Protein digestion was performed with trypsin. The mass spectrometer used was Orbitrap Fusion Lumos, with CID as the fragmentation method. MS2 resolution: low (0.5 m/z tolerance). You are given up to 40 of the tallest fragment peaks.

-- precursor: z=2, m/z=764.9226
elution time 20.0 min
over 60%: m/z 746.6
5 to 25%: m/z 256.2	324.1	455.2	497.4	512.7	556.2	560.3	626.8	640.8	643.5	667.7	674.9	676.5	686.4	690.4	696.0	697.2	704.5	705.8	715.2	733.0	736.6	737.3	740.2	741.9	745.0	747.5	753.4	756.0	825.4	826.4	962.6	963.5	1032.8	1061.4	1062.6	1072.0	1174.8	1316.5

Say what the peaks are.
256.2 is b3, 497.4 is y4, 676.5 is a7, 686.4 is b7-H2O, 697.2 is y6, 704.5 is b7, 736.6 is y14^2, 756.0 is precursor-H2O^2, 825.4 is y8, 826.4 is y8 M+1, 962.6 is y9, 963.5 is y9 M+1, 1032.8 is b11, 1061.4 is y10, 1062.6 is y10 M+1, 1174.8 is y11

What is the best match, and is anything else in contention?
GVVVIVHGAAEHQGR (secure, 99%)

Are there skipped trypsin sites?
None present.